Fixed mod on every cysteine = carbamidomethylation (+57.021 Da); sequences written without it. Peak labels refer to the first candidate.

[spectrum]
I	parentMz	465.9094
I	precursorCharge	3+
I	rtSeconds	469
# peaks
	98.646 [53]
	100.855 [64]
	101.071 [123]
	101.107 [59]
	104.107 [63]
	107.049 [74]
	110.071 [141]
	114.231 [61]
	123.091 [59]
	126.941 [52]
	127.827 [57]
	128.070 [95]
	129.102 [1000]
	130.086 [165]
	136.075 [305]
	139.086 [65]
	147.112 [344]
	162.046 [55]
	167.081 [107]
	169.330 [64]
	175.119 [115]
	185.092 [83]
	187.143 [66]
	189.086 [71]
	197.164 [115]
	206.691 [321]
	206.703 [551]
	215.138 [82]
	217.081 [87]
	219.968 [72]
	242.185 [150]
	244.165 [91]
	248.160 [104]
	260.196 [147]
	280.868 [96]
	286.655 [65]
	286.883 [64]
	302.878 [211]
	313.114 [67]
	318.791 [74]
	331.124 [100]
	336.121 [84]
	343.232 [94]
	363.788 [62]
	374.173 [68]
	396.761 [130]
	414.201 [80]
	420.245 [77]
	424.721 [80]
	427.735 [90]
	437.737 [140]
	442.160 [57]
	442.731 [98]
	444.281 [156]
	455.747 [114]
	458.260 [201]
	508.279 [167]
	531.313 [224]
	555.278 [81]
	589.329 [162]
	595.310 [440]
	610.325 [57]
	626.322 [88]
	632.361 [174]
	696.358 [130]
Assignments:
101.071: immonium Q
101.107: a1
129.102: y1-18
130.086: y1-17
147.112: y1
242.185: b2
260.196: y2
286.655: b5(2+)
313.114: internal TDN-18
331.124: internal TDN
336.121: internal STM[Oxidation]
343.232: b3
444.281: y4-64
458.260: b4
508.279: y4
531.313: y5-64
555.278: b5-17
595.310: y5
632.361: y6-64
696.358: y6
Rank 1: KLTDNQTSTM[Oxidation]IK - high
Modified residues: oxidation on M10 | Theoretical neutral mass: 1394.7075 Da | Matched intensity: 45% | Bonds covered: 9 of 11 | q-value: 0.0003 | Residues the ladder does not order: K1-L2, T9-M10

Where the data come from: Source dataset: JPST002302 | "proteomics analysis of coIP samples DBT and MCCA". The specimen is from Mus musculus. Recorded for this sample: genotype: wild type; treatment: IgG control pull-down. The protease used was trypsin. These are HCD spectra acquired on Q Exactive.